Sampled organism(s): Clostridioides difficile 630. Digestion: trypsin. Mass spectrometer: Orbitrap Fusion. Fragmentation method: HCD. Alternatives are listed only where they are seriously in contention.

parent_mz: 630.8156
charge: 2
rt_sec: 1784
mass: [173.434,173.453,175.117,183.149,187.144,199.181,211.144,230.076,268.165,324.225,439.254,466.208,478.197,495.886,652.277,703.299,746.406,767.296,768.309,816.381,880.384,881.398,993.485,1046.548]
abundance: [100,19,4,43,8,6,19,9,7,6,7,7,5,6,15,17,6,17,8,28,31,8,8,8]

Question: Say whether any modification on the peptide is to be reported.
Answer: Reportable modification: yes; oxidation on M10.

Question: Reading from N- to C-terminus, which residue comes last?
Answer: Residue: arginine (R).

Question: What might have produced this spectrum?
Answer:
1) GLPILDADSM(ox)GR (confidence 99%)

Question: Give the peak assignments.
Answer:
175.117  y1
268.165  b3
439.254  int(PILD)
466.208  y4
652.277  y6
703.299  y7-CH4SO
767.296  y7
816.381  y8-CH4SO
880.384  y8
993.485  y9

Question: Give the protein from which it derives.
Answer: DUF917 domain-containing protein (CD630_17170, Q186S6), residues 119 to 130.

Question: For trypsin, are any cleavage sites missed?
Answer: No, none.

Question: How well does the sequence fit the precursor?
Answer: The error is -1.1 ppm relative to the theoretical m/z of 630.8163.

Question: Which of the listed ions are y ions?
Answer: y1, y4, y6, y7, y8 and y9.